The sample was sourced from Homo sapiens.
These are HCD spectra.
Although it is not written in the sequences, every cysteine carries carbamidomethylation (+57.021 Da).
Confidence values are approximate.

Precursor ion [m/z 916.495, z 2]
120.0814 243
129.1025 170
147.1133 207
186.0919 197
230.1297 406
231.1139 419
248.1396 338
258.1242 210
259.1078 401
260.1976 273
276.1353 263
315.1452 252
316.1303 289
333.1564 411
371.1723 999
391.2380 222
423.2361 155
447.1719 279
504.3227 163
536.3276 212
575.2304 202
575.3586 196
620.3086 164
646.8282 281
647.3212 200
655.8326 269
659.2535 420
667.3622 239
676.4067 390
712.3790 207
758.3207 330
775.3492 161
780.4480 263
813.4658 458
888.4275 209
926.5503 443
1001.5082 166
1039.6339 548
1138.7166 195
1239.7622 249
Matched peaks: 147.11 (y1); 260.20 (y2); 391.24 (y3); 504.32 (y4); 575.36 (y5); 676.41 (y6); 813.47 (y7); 926.55 (y8); 1039.63 (y9); 1239.76 (y11); 276.14 (b2); 333.16 (b3); 129.10 (y1-18); 258.12 (b2-18); 259.11 (b2-17); 315.15 (b3-18); 316.13 (b3-17); 447.17 (b4-17); 575.23 (b5-18); 775.35 (b7-18); 888.43 (b8-18); 1001.51 (b9-18); 620.31 (b11-18(2+)); 655.83 (b12-18(2+)); 712.38 (b13-18(2+)); 248.14 (a2); 423.24 (int. LHTA); 120.08 (imm. F)
Sequences that fit:
- QFGMETVILHTALMLK (confidence 99%)
PTMs: none
Chemical formula: C83H138N20O22S2
Calculated mass: 1830.9736 Da
Share of listed intensity explained: 64%
Observed mass: 1830.975 Da